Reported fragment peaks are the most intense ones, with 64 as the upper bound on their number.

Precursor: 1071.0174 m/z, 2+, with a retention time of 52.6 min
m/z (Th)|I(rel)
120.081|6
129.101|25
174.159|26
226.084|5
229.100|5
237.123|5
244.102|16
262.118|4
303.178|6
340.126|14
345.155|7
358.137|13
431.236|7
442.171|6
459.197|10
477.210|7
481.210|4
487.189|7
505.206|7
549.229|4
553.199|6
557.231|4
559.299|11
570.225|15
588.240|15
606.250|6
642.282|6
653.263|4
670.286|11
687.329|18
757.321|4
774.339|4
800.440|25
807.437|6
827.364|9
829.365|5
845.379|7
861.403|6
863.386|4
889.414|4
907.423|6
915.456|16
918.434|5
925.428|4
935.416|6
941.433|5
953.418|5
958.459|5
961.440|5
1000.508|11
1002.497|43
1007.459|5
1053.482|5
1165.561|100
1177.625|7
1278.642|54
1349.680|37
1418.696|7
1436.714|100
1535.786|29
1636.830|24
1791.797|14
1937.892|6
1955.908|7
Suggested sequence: ENNFTVSAIYSDLQQQQR
Estimated confidence: confident
Monoisotopic mass: 2140.0185 Da
Error: +0.8 ppm
Intensity explained: 65%
Identified fragments:
* 303.178 = y2
* 431.236 = y3
* 559.299 = y4
* 800.440 = y6
* 915.456 = y7
* 1002.497 = y8
* 1165.561 = y9
* 1278.642 = y10
* 1349.680 = y11
* 1436.714 = y12
* 1535.786 = y13
* 1636.830 = y14
* 358.137 = b3
* 505.206 = b4
* 606.250 = b5
* 863.386 = b8
* 1418.696 = y12-H2O
* 226.084 = b2-H2O
* 340.126 = b3-H2O
* 487.189 = b4-H2O
* 588.240 = b5-H2O
* 774.339 = b7-H2O
* 845.379 = b8-H2O
* 958.459 = b9-H2O
* 477.210 = a4
* 262.118 = internal-NF
* 120.081 = imm. F

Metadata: Proteolysis was carried out with trypsin.